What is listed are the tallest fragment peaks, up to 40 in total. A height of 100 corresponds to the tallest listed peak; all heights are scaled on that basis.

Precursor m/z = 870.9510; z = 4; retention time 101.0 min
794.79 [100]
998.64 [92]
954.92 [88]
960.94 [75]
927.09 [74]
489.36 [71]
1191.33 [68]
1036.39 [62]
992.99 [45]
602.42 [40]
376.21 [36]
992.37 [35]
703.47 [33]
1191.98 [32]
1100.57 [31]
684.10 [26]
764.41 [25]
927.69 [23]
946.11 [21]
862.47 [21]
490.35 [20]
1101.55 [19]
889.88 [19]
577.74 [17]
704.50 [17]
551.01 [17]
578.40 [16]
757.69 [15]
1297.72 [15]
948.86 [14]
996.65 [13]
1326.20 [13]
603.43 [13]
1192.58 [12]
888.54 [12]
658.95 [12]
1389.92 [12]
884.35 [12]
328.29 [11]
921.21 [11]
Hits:
- [TMT6plex]-RPGDVWTLPDQC[Carbamidomethyl]HTVTC[Carbamidomethyl]QPDGQTLLK[TMT6plex]	90%
Modifications: a TMT 6/10/11-plex tag on the N-terminus, carbamidomethylation on C12, carbamidomethylation on C17 and a TMT 6/10/11-plex tag on K26; Theoretical neutral mass: 3479.7695 Da; Mass error: +1.5 ppm; Share of listed intensity explained: 50%; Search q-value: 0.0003; Organism: Homo sapiens; Measured neutral mass: 3479.775 Da
Peak assignments:
| m/z | ion |
|---|---|
| 328.29 | b4++ |
| 376.21 | y1 |
| 489.36 | y2 |
| 490.35 | y2 isotope |
| 551.01 | y8++ |
| 577.74 | b8++ |
| 602.42 | y3 |
| 603.43 | y3 isotope |
| 684.10 | b10++ |
| 703.47 | y4 |
| 704.50 | y4 isotope |
| 794.79 | b18+++ or y12++ |
| 884.35 | b21+++ |
| 888.54 | y6 |
| 927.09 | b22+++ |
| 996.65 | b15++ |
| 1100.57 | y8 |
| 1101.55 | y8 isotope |
| 1191.33 | b18++ |
| 1389.92 | b22++ |

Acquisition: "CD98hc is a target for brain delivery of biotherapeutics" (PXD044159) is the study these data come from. Taxon: Homo sapiens. The proteins were cleaved with trypsin. Run on Orbitrap Fusion, fragmented with CID. Low-resolution MS/MS; allow 0.5 m/z on fragment masses.